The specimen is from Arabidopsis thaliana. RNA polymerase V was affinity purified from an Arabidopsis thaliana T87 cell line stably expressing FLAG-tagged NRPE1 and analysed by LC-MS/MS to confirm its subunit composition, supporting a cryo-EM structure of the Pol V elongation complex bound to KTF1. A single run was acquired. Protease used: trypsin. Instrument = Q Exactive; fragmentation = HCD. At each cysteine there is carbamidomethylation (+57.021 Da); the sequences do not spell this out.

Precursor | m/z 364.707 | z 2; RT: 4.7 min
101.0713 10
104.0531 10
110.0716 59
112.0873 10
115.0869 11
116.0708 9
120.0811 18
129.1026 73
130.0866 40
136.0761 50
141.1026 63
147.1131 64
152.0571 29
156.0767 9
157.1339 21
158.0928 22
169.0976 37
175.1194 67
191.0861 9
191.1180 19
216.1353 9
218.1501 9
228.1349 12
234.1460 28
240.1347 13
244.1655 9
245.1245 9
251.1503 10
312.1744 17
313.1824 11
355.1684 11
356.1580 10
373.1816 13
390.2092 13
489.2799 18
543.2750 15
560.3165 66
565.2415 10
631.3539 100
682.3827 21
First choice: PAAVQSR, confident
Elemental formula: C30H53N11O10; Explained intensity: 44%; Bond coverage: 5 of 6; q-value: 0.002; Precursor neutral mass: 727.399 Da; Residues whose order the peaks leave open: Q5-S6
Peak annotations: 631.3539 -> y(6), 175.1194 -> y(1), 560.3165 -> y(5), 141.1026 -> a(2), 169.0976 -> b(2), 158.0928 -> y(1)-NH3, 489.2799 -> y(4), 240.1347 -> b(3), 390.2092 -> y(3), 373.1816 -> y(3)-NH3, 228.1349 -> internal VQ, 101.0713 -> imm(Q), 112.0873 -> imm(R-NH3), 245.1245 -> y(2)-NH3